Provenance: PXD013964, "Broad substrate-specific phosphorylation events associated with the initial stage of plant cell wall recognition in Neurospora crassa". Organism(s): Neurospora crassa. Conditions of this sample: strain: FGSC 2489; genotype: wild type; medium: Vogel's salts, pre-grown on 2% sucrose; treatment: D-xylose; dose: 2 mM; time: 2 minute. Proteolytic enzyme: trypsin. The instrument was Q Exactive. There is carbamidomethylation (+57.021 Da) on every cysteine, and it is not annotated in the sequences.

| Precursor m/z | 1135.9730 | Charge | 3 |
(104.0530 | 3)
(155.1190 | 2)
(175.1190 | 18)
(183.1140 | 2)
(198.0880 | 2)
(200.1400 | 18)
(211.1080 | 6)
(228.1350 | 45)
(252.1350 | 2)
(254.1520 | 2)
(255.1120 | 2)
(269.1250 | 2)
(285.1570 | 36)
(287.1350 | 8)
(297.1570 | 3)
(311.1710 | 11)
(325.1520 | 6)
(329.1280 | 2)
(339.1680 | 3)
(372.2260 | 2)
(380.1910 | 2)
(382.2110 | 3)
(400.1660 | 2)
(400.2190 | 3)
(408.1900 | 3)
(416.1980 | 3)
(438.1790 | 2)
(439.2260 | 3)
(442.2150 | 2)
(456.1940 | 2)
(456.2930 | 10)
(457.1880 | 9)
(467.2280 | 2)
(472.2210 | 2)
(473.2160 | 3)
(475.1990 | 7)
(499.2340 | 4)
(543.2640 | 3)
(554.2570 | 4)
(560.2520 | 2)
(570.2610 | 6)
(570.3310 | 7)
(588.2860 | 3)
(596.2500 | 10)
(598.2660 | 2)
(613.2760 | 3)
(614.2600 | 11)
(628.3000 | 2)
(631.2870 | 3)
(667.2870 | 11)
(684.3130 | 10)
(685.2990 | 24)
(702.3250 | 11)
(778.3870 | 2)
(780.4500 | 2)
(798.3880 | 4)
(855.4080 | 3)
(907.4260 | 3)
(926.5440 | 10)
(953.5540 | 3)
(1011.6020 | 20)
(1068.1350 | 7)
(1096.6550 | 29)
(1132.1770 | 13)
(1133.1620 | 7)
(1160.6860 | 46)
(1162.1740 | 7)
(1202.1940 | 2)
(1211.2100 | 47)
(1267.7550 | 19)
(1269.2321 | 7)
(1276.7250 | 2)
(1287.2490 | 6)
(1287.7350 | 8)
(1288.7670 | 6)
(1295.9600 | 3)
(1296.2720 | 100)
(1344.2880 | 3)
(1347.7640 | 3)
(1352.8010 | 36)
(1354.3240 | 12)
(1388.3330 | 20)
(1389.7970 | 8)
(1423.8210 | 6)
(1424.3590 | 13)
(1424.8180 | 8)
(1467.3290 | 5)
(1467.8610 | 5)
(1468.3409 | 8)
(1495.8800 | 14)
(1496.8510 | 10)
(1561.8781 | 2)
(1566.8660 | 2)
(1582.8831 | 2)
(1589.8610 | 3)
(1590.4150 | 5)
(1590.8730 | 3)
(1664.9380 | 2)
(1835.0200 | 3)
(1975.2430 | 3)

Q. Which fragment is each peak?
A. imm(M) (104.0530) | y1 (175.1190) | a2 (200.1400) | b2-17 (211.1080) | b2 (228.1350) | b3 (285.1570) | int. GSAA (287.1350) | b4 (416.1980) | b5-17 (456.1940) | y4 (456.2930) | b5 (473.2160) | b6 (560.2520) | y5 (570.3310) | b7-18 (613.2760) | b7-17 (614.2600) | b7 (631.2870) | b8-18 (684.3130) | b8-17 (685.2990) | b8 (702.3250) | y7-17 (780.4500) | b9-17 (798.3880) | b10-17 (855.4080) | y18^2 (926.5440) | y9 (953.5540) | y20^2 (1011.6020) | y21^2 (1068.1350) | y22^2 (1096.6550) | y23^2 (1132.1770) | y24^2 (1160.6860) | y25-18^2 (1202.1940) | y25^2 (1211.2100) | y26^2 (1267.7550) | y12-17 (1276.7250) | y27-18^2 (1287.2490) | y27-17^2 (1287.7350) | y27^2 (1296.2720) | y28-17^2 (1344.2880) | y13-17 (1347.7640) | y28^2 (1352.8010) | y29^2 (1388.3330) | y30^2 (1423.8210) | y31^2 (1467.3290) | y32^2 (1495.8800) | y16-17 (1664.9380)

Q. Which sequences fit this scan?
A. NLGMGSAAIGLTGAGIGIGLVFAALLNGVARNPALR
Posterior probability: 0.99

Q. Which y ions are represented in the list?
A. y1, y4, y5, y9, y18, y20, y21, y22, y23, y24, y25, y26, y27, y28, y29, y30, y31 and y32.

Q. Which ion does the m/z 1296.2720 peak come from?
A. That peak, m/z 1296.2720, is y27^2: the last 27 residues (GLTGAGIGIGLVFAALLNGVARNPALR), charge 2+.

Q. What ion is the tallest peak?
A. The signal at m/z 1296.2720 corresponds to y27^2, namely the last 27 residues (GLTGAGIGIGLVFAALLNGVARNPALR), charge 2+.